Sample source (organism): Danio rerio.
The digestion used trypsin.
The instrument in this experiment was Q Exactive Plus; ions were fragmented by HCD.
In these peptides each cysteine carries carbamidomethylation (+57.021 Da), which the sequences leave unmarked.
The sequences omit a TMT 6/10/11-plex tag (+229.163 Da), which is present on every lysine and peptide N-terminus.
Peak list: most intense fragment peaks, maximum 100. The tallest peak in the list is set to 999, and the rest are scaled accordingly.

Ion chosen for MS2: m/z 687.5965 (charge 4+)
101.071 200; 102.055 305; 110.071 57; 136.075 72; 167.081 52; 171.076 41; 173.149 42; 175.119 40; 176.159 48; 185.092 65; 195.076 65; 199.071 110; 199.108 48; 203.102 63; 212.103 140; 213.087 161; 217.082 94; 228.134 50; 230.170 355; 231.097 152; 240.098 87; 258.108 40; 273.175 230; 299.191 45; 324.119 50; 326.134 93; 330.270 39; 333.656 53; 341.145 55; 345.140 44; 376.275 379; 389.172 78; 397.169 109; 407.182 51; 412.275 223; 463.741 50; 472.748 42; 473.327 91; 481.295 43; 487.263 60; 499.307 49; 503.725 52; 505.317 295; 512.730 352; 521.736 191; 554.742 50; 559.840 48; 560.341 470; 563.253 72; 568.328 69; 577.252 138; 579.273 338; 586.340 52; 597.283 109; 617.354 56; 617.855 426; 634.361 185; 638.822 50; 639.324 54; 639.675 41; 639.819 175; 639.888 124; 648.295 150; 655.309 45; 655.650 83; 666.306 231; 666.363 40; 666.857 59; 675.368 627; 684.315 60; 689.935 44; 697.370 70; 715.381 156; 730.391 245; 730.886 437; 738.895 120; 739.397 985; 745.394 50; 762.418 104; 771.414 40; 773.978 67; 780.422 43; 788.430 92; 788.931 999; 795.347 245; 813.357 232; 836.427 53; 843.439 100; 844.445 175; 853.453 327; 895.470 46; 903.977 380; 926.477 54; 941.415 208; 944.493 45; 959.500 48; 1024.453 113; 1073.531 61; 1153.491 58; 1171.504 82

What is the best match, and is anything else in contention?
S(ph)ISSEQTEVQDDKQEEK
Certainty: secure, 99%

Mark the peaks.
376.275 = y1 | 505.317 = y2 | 634.361 = y3 | 762.418 = y4 | 560.341 = y5^2+ | 617.855 = y6^2+ | 675.368 = y7^2+ | 739.397 = y8^2+ | 788.931 = y9^2+ | 853.453 = y10^2+ | 903.977 = y11^2+ | 397.169 = b1 | 597.283 = b3 | 684.315 = b4 | 813.357 = b5 | 941.415 = b6 | 1171.504 = b8 | 745.394 = y4-NH3 | 666.363 = y7-H2O^2+ | 666.857 = y7-NH3^2+ | 730.391 = y8-H2O^2+ | 730.886 = y8-NH3^2+ | 780.422 = y9-NH3^2+ | 844.445 = y10-H2O^2+ | 895.470 = y11-NH3^2+ | 959.500 = y12-NH3^2+ | 412.275 = b2-H3PO4 | 499.307 = b3-H3PO4 | 579.273 = b3-H2O | 586.340 = b4-H3PO4 | 666.306 = b4-H2O | 715.381 = b5-H3PO4 | 795.347 = b5-H2O | 843.439 = b6-H3PO4 | 944.493 = b7-H3PO4 | 1024.453 = b7-H2O | 1073.531 = b8-H3PO4 | 1153.491 = b8-H2O | 199.071 = int SE-H2O | 203.102 = int TE-CO | 213.087 = int TE-H2O | 217.082 = int SE | 228.134 = int VQ | 231.097 = int TE | 240.098 = int EQ-H2O | 258.108 = int EQ | 345.140 = int SEQ | 101.071 = imm(Q) | 102.055 = imm(E) | 230.170 = intact tag